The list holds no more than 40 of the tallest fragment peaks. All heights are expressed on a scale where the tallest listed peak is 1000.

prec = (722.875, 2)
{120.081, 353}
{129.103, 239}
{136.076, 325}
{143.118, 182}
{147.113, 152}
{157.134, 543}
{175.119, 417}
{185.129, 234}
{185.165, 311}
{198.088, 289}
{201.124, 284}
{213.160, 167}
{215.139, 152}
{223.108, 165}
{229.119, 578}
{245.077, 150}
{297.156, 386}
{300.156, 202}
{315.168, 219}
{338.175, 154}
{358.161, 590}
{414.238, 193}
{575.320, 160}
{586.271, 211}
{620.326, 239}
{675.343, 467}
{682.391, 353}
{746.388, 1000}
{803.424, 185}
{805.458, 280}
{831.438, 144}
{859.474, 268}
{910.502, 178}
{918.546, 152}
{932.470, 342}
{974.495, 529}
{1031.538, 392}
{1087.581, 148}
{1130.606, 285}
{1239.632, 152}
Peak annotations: 175.12: y(1), 746.39: y(6), 859.47: y(7), 974.50: y(8), 1087.58: y(9), 229.12: b(2), 358.16: b(3), 586.27: b(5), 682.39: y(6)-CH4SO, 910.50: y(8)-CH4SO, 201.12: a(2)
First choice: LDELDLPLM(+15.99)VDR (99%)
Mods: oxidation on M9 | Elemental formula: C62H105N15O22S | Share of listed intensity explained: 39% | Neutral mass: 1443.735 Da | Residues whose order the peaks leave open: L1-D2, P7-D11

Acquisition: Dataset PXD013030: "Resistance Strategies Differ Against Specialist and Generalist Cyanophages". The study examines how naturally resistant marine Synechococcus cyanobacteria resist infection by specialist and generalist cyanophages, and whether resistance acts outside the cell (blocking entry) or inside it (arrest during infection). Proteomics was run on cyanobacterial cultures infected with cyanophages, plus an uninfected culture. Sample details: organism: Synechococcus; treatment: cyanophage infection. Proteolysis was carried out with trypsin. Instrument: Q Exactive, HCD.